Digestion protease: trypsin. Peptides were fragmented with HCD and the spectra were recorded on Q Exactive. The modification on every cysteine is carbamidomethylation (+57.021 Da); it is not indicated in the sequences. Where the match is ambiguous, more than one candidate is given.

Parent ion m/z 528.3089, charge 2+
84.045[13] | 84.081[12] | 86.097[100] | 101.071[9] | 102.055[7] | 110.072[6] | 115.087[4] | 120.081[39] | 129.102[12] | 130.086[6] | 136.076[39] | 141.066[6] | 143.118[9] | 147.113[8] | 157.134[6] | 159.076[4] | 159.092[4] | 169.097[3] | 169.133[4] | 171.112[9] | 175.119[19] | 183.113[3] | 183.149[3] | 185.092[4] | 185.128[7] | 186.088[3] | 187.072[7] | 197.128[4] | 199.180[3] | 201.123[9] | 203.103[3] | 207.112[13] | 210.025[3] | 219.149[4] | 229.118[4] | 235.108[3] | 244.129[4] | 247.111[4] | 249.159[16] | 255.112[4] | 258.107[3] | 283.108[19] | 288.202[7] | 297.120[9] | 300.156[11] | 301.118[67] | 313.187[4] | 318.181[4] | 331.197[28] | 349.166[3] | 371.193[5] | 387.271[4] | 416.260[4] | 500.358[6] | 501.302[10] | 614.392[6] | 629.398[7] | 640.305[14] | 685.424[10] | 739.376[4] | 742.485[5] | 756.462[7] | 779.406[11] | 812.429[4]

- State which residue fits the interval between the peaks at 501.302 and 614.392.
  Gap: 113.090 | Match: leucine or isoleucine (L/I) | Residue mass: 113.084

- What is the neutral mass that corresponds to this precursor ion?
  The calculation (m/z − 1.00728) × 2 returns 1054.603 Da.

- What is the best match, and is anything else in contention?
  ADLAALGLPSK
Estimated probability: 99%

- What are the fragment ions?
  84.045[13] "unknown" | 84.081[12] "imm(K-NH3)" | 86.097[100] "imm(L/I)" | 101.071[9] "unknown" | 102.055[7] "unknown" | 110.072[6] "unknown" | 115.087[4] "unknown" | 120.081[39] "unknown" | 129.102[12] "y1-H2O" | 130.086[6] "y1-NH3" | 136.076[39] "unknown" | 141.066[6] "unknown" | 143.118[9] "unknown" | 147.113[8] "y1" | 157.134[6] "unknown" | 159.076[4] "a2" | 159.092[4] "unknown" | 169.097[3] "unknown" | 169.133[4] "unknown" | 171.112[9] "unknown" | 175.119[19] "unknown" | 183.113[3] "unknown" | 183.149[3] "unknown" | 185.092[4] "unknown" | 185.128[7] "unknown" | 186.088[3] "unknown" | 187.072[7] "b2" | 197.128[4] "unknown" | 199.180[3] "unknown" | 201.123[9] "unknown" | 203.103[3] "unknown" | 207.112[13] "unknown" | 210.025[3] "unknown" | 219.149[4] "unknown" | 229.118[4] "unknown" | 235.108[3] "unknown" | 244.129[4] "unknown" | 247.111[4] "unknown" | 249.159[16] "unknown" | 255.112[4] "unknown" | 258.107[3] "unknown" | 283.108[19] "unknown" | 288.202[7] "unknown" | 297.120[9] "unknown" | 300.156[11] "b3" | 301.118[67] "unknown" | 313.187[4] "y3-H2O" | 318.181[4] "unknown" | 331.197[28] "y3" | 349.166[3] "unknown" | 371.193[5] "b4" | 387.271[4] "unknown" | 416.260[4] "unknown" | 500.358[6] "unknown" | 501.302[10] "y5" | 614.392[6] "y6" | 629.398[7] "unknown" | 640.305[14] "unknown" | 685.424[10] "y7" | 739.376[4] "unknown" | 742.485[5] "unknown" | 756.462[7] "y8" | 779.406[11] "unknown" | 812.429[4] "unknown"

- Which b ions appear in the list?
  b2, b3 and b4.

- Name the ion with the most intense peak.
  That's imm(L/I) at m/z 86.097, in other words the immonium ion of leucine or isoleucine.

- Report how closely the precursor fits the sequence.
  The calculated m/z is 528.3084, so the error is +0.9 ppm.

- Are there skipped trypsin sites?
  No missed cleavages.